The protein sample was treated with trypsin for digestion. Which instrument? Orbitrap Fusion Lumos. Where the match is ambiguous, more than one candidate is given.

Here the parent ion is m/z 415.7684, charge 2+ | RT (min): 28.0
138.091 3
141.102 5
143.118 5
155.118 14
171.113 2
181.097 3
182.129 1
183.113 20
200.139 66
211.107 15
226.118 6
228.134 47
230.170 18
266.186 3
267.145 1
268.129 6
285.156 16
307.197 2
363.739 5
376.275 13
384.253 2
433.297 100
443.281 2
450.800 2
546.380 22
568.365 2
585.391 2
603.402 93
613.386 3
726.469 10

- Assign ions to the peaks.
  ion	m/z
y2	433.297
y4	603.402
a3	200.139
b3	228.134
y3	546.380
intact tag	230.170
b4	285.156
y1	376.275
a2	143.118
b2	171.113
y4-H2O	585.391
b4-H2O	267.145

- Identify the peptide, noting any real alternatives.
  {"AVGGLGK(tmt)": "fairly confident"}

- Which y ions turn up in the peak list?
  y1, y2, y3 and y4.

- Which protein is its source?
  Dermcidin (DCD, P81605, Homo sapiens), residues 76 to 82.

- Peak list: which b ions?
  b2, b3 and b4.

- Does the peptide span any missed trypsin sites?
  Zero missed sites.